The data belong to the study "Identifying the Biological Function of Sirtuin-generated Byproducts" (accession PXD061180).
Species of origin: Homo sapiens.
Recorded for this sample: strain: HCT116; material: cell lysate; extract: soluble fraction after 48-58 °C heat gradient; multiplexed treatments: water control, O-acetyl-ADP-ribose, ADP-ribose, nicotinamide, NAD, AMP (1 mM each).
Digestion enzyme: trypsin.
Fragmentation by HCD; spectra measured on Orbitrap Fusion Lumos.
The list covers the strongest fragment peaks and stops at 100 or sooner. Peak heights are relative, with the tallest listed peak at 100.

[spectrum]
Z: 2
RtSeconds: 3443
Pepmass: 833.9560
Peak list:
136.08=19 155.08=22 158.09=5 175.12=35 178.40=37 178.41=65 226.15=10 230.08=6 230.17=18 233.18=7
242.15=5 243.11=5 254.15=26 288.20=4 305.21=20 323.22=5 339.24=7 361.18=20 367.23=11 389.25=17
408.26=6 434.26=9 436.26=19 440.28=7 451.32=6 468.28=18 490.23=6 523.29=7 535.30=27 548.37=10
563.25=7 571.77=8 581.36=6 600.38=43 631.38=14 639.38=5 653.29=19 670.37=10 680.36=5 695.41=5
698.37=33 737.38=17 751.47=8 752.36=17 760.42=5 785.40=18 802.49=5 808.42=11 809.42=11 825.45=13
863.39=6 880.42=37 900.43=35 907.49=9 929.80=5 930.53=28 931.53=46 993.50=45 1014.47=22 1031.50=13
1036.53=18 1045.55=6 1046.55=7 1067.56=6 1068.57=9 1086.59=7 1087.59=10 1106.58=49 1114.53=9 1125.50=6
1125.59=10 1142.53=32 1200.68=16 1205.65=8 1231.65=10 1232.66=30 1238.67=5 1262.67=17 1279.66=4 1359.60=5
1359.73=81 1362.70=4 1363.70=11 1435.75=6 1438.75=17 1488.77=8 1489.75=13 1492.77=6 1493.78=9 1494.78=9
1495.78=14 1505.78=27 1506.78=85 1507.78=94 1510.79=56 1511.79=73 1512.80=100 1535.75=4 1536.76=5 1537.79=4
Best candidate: [TMTpro]-MSVDAVEIETLR
Certainty: good
Mods: a TMTpro tag on the N-terminus | Elemental formula: C65[13C]7H124N16[15N]2O24S | Calculated monoisotopic mass: 1665.8932 Da | Mass error: +2.5 ppm | Explained intensity: 13% | Cleavages seen: 10 of 11 | Protein match: General transcription factor II-I (GTF2I, P78347) | Protein positions: 102-113 | Protein's organism: Homo sapiens | Observed mass: 1665.897 Da | Residues the ladder does not order: I8-E9
Assigned peaks:
158.09 y1-NH3
175.12 y1
288.20 y2
305.21 tag ion
389.25 y3
408.26 a1
436.26 b1
523.29 b2
631.38 y5
737.38 b4
760.42 y6
808.42 b5
809.42 b5 isotope
907.49 b6
930.53 y8
1036.53 b7
1045.55 y9
1046.55 y9 isotope
1231.65 y11